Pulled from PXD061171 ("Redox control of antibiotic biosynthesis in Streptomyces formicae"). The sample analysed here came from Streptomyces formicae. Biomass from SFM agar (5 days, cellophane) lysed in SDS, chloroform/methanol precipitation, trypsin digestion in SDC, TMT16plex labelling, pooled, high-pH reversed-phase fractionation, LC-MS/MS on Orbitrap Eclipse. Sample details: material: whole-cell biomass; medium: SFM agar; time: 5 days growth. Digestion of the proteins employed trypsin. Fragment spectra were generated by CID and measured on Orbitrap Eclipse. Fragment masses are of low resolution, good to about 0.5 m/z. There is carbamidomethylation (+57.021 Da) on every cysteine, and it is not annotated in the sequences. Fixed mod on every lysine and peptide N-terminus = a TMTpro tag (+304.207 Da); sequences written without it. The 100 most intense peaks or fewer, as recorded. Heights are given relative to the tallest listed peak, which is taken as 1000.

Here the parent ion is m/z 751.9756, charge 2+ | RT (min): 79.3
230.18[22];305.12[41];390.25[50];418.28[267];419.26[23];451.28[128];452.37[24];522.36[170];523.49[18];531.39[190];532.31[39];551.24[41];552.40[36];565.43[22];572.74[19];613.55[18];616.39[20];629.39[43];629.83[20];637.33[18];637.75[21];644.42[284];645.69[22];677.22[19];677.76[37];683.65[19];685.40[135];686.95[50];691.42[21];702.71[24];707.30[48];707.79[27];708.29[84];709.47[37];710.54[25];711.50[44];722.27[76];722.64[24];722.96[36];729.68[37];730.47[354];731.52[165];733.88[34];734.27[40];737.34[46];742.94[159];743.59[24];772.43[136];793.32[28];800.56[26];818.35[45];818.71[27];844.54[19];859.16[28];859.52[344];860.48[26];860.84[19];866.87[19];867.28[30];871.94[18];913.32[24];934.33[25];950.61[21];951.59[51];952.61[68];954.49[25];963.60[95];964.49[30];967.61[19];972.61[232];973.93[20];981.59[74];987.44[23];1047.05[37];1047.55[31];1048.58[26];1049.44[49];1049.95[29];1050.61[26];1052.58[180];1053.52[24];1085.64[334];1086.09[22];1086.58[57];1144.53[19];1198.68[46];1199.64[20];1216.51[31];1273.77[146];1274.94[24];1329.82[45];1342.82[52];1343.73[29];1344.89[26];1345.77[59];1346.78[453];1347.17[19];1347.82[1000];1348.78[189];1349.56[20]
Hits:
1. LLLSSYAK (confidence 99%)
PTMs: only the fixed ones
Formula: C58[13C]14H121N11[15N]4O18
Error: +0.1 ppm
Explained intensity: 42%
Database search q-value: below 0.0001
Residues the ladder does not order: none
Peak annotations:
| m/z | ion |
|---|---|
| 451.28 | y1 |
| 522.36 | y2 |
| 685.40 | y3 |
| 772.43 | y4 |
| 859.52 | y5 |
| 972.61 | y6 |
| 1085.64 | y7 |
| 418.28 | b1 |
| 531.39 | b2 |
| 644.42 | b3 |
| 731.52 | b4 |
| 981.59 | b6 |
| 1052.58 | b7 |
| 954.49 | y6-H2O |
| 800.56 | b5-H2O |
| 963.60 | b6-H2O |
| 390.25 | a1 |
| 616.39 | a3 |
| 742.94 | precursor-H2O++ |
| 419.26 | b1 iso1 |
| 452.37 | y1 iso1 |
| 523.49 | y2 iso1 |
| 532.31 | b2 iso1 |
| 860.48 | y5 iso1 |
| 964.49 | b6-H2O iso1 |
| 1053.52 | b7 iso1 |